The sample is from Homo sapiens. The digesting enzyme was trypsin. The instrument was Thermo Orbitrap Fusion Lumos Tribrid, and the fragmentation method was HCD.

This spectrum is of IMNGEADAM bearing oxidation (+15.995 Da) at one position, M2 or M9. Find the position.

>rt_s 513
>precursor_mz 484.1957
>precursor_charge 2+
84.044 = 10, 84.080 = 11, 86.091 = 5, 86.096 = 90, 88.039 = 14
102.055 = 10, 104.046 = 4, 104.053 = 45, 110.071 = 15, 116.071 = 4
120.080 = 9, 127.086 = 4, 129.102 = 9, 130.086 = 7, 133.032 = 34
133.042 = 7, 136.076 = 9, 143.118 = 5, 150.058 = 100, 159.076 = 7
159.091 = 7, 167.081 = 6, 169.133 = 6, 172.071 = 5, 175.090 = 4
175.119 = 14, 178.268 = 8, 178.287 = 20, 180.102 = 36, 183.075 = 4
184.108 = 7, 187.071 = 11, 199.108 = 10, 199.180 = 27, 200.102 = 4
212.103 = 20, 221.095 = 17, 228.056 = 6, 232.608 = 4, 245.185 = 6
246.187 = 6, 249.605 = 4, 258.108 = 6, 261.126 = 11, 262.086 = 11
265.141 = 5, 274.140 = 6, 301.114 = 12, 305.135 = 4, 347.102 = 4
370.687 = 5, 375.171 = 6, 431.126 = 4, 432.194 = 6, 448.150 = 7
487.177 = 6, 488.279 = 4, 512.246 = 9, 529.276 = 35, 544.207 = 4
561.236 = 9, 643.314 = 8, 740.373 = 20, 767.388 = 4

y1 at 150.058, y2 at 221.095 and b2 at 261.126: consistent with M2, not with M9. The site is M2, and the peptide is written IM(ox)NGEADAM.

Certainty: 99%
What each peak is: 150.058 (y1), 86.096 (immonium L/I), 104.053 (immonium M), 221.095 (y2), 88.039 (immonium D), 301.114 (internal NGE), 261.126 (b2), 102.055 (immonium E), 84.044 (immonium E-H2O), 561.236 (b5), 448.150 (internal M(ox)NGE), 432.194 (b4), 375.171 (b3), 258.108 (internal GEA), 544.207 (b5-NH3)